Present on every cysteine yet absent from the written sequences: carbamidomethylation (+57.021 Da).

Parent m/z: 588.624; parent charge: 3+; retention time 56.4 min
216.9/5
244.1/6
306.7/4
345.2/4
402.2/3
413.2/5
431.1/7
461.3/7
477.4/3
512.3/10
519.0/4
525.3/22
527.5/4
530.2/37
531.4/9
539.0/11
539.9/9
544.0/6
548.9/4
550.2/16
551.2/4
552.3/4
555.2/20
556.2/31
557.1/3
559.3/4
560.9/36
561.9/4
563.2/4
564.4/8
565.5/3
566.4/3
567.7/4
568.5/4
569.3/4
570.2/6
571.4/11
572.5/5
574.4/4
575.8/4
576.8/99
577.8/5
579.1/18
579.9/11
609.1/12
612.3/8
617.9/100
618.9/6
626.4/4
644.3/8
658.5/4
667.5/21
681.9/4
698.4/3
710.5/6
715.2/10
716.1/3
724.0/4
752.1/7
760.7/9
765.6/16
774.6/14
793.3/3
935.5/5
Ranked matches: {"SETLVNAQQT(+79.97)PLGTPK": "99%"}
Molecular formula: C72H123N20O29P | Monoisotopic mass: 1762.8502 Da | Bond coverage: 11 of 15 | From protein: Paralemmin-1 (Palm, Q9Z0P4) | Residues: 132-147 | Order not shown by the fragments: S1-E2, T3-L4, P11-L12, P15-K16
Peak identities:
216.9/5 "?"
244.1/6 "y2"
306.7/4 "?"
345.2/4 "y3"
402.2/3 "y4"
413.2/5 "?"
431.1/7 "b4"
461.3/7 "y8++"
477.4/3 "?"
512.3/10 "b5-H2O or y10-H3PO4++"
519.0/4 "?"
525.3/22 "y9++"
527.5/4 "?"
530.2/37 "b5"
531.4/9 "b5 isotope"
539.0/11 "?"
539.9/9 "?"
544.0/6 "?"
548.9/4 "?"
550.2/16 "?"
551.2/4 "?"
552.3/4 "?"
555.2/20 "?"
556.2/31 "parent-H3PO4+++"
557.1/3 "?"
559.3/4 "?"
560.9/36 "y10++"
561.9/4 "?"
563.2/4 "?"
564.4/8 "?"
565.5/3 "?"
566.4/3 "?"
567.7/4 "?"
568.5/4 "?"
569.3/4 "?"
570.2/6 "?"
571.4/11 "?"
572.5/5 "?"
574.4/4 "?"
575.8/4 "?"
576.8/99 "b10++"
577.8/5 "?"
579.1/18 "?"
579.9/11 "?"
609.1/12 "?"
612.3/8 "y6"
617.9/100 "y11++"
618.9/6 "?"
626.4/4 "?"
644.3/8 "b6"
658.5/4 "?"
667.5/21 "y12++"
681.9/4 "?"
698.4/3 "?"
710.5/6 "?"
715.2/10 "?"
716.1/3 "?"
724.0/4 "?"
752.1/7 "?"
760.7/9 "b14++ or b15-H3PO4++"
765.6/16 "y14-H2O++"
774.6/14 "y14++"
793.3/3 "y7"
935.5/5 "?"

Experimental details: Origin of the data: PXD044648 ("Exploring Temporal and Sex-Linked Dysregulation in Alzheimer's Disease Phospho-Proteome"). The specimen is from Mus musculus. Experimental condition: material: hippocampus; time: 9 months of age; extract: TiO2-enriched phosphopeptides. Proteins were cut into peptides with trypsin. The measurements used LTQ Orbitrap Elite as the mass spectrometer and CID for fragmentation. The fragment scans are low resolution (about ±0.5 m/z).